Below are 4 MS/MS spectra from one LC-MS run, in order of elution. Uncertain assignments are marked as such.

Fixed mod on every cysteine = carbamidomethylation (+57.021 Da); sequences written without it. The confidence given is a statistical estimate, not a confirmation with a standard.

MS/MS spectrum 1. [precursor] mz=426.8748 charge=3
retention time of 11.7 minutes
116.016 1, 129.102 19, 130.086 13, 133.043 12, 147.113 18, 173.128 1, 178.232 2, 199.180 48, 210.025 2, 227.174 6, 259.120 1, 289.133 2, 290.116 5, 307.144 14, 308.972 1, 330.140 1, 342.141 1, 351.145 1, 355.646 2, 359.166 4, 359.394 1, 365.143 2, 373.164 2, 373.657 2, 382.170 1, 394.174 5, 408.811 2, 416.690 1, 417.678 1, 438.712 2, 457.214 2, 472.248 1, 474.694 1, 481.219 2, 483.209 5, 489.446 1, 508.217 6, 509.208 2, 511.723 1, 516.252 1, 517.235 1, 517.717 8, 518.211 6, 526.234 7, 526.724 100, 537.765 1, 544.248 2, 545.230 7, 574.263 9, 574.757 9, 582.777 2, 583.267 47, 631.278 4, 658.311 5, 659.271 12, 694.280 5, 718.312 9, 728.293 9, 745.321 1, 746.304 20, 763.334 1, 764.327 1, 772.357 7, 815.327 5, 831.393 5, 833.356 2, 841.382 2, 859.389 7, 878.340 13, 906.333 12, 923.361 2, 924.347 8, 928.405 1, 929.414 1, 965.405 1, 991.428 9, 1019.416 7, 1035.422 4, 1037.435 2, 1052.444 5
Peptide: IISN(+0.98)RGENSCK
Probability: 95%
Residues whose order the peaks leave open: N4-R5, G6-E7
Fragment ions:
y9(2+): 526.724
a2: 199.180
y10(2+): 583.267
y1-H2O: 129.102
y1: 147.113
y2: 307.144
y1-NH3: 130.086
immonium C(cam): 133.043
y10-H2O(2+): 574.263
y10-NH3(2+): 574.757
y9-H2O(2+): 517.717
y4: 508.217
b2: 227.174
y9-NH3(2+): 518.211
y6: 694.280
y3: 394.174
y8(2+): 483.209
y2-NH3: 290.116
y9: 1052.444
internal SN(+0.98)R: 359.166
y9-NH3: 1035.422
y7-NH3: 833.356
internal RGEN: 457.214
y2-H2O: 289.133
internal ISN(+0.98)R: 472.248
y8: 965.405
y7-H2O(2+): 416.690
y8-NH3(2+): 474.694

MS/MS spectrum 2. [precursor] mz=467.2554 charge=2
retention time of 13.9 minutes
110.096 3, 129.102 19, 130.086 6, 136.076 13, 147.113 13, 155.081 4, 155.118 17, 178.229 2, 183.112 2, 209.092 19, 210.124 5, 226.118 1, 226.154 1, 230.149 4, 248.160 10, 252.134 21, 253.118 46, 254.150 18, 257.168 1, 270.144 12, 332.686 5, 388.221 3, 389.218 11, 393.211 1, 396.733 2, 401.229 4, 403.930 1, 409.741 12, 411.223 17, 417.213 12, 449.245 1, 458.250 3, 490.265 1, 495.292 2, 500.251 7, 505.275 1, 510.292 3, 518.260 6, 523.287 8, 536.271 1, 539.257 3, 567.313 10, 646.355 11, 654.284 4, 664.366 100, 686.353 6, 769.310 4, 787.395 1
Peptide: (+26.02)-KDIFQEK
Probability: 55%
Fragment ions:
y5: 664.366
b2-NH3: 253.118
b2-H2O: 252.134
y1-H2O: 129.102
b1: 155.118
y1: 147.113
b2: 270.144
y5-H2O: 646.355
internal IFQ: 389.218
y1-NH3: 130.086
internal IFQE: 518.260
y5(2+): 332.686
precursor-H2O(2+): 458.250
b6: 787.395

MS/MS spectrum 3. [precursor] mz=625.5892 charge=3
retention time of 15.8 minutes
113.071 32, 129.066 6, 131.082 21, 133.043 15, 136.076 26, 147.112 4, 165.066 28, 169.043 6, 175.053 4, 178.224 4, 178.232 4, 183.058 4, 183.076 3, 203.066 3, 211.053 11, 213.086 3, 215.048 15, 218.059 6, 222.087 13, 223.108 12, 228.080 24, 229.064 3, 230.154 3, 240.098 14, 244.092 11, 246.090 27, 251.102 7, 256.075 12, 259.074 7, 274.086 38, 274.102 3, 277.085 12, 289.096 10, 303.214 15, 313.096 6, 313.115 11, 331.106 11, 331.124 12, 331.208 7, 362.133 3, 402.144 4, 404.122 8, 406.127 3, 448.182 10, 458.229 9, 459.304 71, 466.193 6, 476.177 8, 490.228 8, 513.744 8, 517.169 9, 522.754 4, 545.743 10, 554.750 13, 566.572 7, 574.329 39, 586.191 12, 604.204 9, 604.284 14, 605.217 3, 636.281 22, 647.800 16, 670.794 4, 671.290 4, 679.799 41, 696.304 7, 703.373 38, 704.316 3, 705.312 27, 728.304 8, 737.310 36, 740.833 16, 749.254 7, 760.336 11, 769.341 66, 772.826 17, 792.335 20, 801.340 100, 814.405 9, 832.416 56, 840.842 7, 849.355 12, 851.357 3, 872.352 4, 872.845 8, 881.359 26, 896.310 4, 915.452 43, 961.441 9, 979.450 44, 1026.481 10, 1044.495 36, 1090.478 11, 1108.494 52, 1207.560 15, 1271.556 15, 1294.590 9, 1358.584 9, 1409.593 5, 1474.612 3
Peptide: (+42.01)-ACGADSYEM(+15.99)EEDGVRK
Probability: 80%
Fragment ions:
y14(2+): 801.340
y4: 459.304
y14-CH4SO(2+): 769.341
y7: 832.416
y9: 1108.494
y8: 979.450
y8-CH4SO: 915.452
y11(2+): 679.799
y5: 574.329
y6: 703.373
b2: 274.086
y9-CH4SO: 1044.495
y12(2+): 737.310
a2: 246.090
y12-CH4SO(2+): 705.312
y15(2+): 881.359
immonium Y: 136.076
y10(2+): 636.281
y14-H2O(2+): 792.335
y13(2+): 772.826
y11-CH4SO(2+): 647.800
y13-CH4SO(2+): 740.833
y10: 1271.556
immonium C(cam): 133.043
y2: 303.214
y10-CH4SO: 1207.560
y10-CH4SO(2+): 604.284
y9(2+): 554.750
y15-CH4SO(2+): 849.355
b2-H2O: 256.075
internal SY-CO: 223.108
internal EM(+15.99): 277.085
b6-H2O: 586.191
internal GADS: 331.124
y9-H2O: 1090.478
b3: 331.106
internal GAD: 244.092
internal CGA: 289.096
y9-H2O(2+): 545.743
y8-H2O: 961.441
y11: 1358.584
y7-H2O: 814.405
y11-CH4SO: 1294.590
b6: 604.204
b5: 517.169
y8-CH4SO(2+): 458.229
y15-NH3(2+): 872.845
y8(2+): 490.228
internal CGAD: 404.122
y12-H2O(2+): 728.304
internal SY: 251.102
b7-H2O: 749.254
internal EM(+15.99)-H2O: 259.074
internal CG: 218.059
b3-H2O: 313.096
internal GA: 129.066
b8: 896.310
y15-H2O(2+): 872.352
y9-CH4SO(2+): 522.754
y11-NH3(2+): 671.290
y1: 147.112
b4: 402.144
y11-H2O(2+): 670.794
internal ADS: 274.102
y4(2+): 230.154
internal EM(+15.99)E: 406.127
internal DS: 203.066

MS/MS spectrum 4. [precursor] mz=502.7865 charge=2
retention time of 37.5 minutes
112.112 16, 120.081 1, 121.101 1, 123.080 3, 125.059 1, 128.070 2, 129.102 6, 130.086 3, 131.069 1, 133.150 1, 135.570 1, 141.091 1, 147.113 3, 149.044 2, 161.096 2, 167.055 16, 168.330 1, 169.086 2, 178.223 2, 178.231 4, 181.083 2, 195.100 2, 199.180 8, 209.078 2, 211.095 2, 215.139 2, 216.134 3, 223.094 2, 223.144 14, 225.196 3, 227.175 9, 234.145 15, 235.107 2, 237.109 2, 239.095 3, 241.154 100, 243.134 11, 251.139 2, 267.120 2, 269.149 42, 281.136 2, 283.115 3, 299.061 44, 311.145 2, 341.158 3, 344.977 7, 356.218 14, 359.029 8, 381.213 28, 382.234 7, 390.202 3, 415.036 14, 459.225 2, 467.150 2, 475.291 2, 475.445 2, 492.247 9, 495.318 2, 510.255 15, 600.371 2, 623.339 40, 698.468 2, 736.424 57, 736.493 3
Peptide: (+26.02)-ELIIEFSK
Probability: 90%
Residues whose order the peaks leave open: E1-L2
Fragment ions:
a2: 241.154
y6: 736.424
b2: 269.149
y5: 623.339
y3: 381.213
y2: 234.145
y4: 510.255
internal IIE: 356.218
internal IE: 243.134
y4-H2O: 492.247
internal LI: 227.175
internal LI-CO: 199.180
b3: 382.234
y1-H2O: 129.102
y1: 147.113
y2-H2O: 216.134
internal IEF: 390.202
y1-NH3: 130.086
internal FS: 235.107
internal IE-CO: 215.139
a1: 128.070
b4: 495.318
b2-H2O: 251.139
immonium F: 120.081

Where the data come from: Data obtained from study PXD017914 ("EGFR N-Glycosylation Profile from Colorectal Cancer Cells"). The sample under study is from Homo sapiens. Experimental condition: material: EGFR immunoprecipitate from colorectal cancer cells (in-gel digest); extract: EGFR immunoprecipitation, ~170 kDa gel band. Proteolysis was carried out with trypsin. The measurements used Orbitrap Fusion as the mass spectrometer and HCD for fragmentation.